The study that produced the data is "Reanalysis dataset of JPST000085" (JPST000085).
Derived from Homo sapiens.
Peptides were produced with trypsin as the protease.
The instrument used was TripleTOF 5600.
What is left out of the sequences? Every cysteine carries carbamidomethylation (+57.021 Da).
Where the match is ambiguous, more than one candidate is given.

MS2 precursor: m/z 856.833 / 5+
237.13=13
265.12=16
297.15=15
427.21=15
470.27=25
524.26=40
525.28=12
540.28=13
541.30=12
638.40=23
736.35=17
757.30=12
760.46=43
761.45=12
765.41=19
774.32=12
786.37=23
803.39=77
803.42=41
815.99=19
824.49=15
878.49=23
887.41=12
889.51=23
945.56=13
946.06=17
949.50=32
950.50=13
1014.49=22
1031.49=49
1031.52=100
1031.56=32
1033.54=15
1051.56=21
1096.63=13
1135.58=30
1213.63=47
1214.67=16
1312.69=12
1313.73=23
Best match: RALEAFDLDPAQWGVNVQPYSGSPANLAVYTALLQPHDR - 90%
Modifications: none
Formula: C193H291N53O58
Calculated mass: 4279.1451 Da
Matched intensity: 50%
Backbone bonds with an ion: 12 of 38
Protein match: Serine hydroxymethyltransferase, mitochondrial (SHMT2, P34897)
Location: 122-160
Precursor neutral mass: 4279.129 Da
Peaks accounted for:
mz,ion
427.21,y3
470.27,b4
524.26,y4
541.30,b5
765.41,y6
786.37,b7-NH3
803.39,b7
878.49,y7
949.50,y8
1014.49,b9-NH3
1031.52,b9
1033.54,y9-NH3
1135.58,y21^2+
1213.63,y10
1312.69,y11